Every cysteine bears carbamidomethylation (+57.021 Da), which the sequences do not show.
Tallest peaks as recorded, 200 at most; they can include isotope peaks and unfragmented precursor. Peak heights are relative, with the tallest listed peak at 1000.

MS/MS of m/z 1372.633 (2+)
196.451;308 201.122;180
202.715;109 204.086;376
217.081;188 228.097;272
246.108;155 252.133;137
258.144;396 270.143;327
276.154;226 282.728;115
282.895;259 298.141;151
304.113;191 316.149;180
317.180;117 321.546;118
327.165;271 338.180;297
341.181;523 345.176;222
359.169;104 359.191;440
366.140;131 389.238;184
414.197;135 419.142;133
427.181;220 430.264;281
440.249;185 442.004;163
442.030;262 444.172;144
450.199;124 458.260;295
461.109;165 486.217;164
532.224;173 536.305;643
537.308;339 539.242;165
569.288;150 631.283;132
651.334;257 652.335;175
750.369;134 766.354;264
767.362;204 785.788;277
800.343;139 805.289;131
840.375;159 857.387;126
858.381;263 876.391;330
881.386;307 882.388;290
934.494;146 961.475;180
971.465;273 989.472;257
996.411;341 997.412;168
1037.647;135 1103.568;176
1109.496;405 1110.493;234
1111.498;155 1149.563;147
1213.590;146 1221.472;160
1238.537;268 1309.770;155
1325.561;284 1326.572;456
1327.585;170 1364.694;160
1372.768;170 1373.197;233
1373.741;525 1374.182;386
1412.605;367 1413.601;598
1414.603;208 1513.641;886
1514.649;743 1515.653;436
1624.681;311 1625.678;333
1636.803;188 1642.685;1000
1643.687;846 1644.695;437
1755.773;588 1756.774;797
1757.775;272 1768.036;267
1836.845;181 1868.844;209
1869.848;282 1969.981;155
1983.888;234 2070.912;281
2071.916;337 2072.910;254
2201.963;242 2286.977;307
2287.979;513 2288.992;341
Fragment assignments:
276.154,y2
389.238,y3
536.305,y4
651.334,y5
766.354,y6
881.386,y7
996.411,y8
1109.496,y9
1238.537,y10
1325.561,y11
1412.605,y12
1513.641,y13
1642.685,y14
1755.773,y15
1868.844,y16
1983.888,y17
2070.912,y18
2286.977,y20
201.122,b2
359.191,b4
458.260,b5
876.391,b9
989.472,b10
258.144,y2-18
1624.681,y14-18
270.143,b3-18
341.181,b4-18
440.249,b5-18
858.381,b9-18
971.465,b10-18
1213.590,b12-18
430.264,a5
961.475,a10
217.081,internal-SE
228.097,internal-SSA-18
246.108,internal-SSA
298.141,internal-VSE-18
304.113,internal-SES
316.149,internal-VSE
345.176,internal-SSAV
419.142,internal-SESD
461.109,internal-DDDD
537.308,y4+i
652.335,y5+i
767.362,y6+i
882.388,y7+i
997.412,y8+i
1110.493,y9+i
1111.498,y9+2i
1326.572,y11+i
1327.585,y11+2i
1413.601,y12+i
1414.603,y12+2i
1514.649,y13+i
1515.653,y13+2i
1625.678,y14-18+i
1643.687,y14+i
1644.695,y14+2i
1756.774,y15+i
1757.775,y15+2i
1869.848,y16+i
2071.916,y18+i
2072.910,y18+2i
2287.979,y20+i
2288.992,y20+2i
Plausible peptides:
#1 LSSAVSESDLLETSSELDDDDFIEK (0.99)
Mods: none; Theoretical neutral mass: 2743.2447 Da; Intensity explained: 72%; Bonds covered: 20 of 24; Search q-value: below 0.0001; Protein: Beta/gamma crystallin 'Greek key' domain-containing protein (A0A671WJC7); Measured neutral mass: 2743.251 Da

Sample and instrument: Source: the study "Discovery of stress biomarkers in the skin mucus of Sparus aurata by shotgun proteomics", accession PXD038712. Organism of origin: Sparus aurata. The sample: material: skin mucus; treatment: hypoxia. Proteins were subjected to digestion with trypsin. Which instrument? Q Exactive.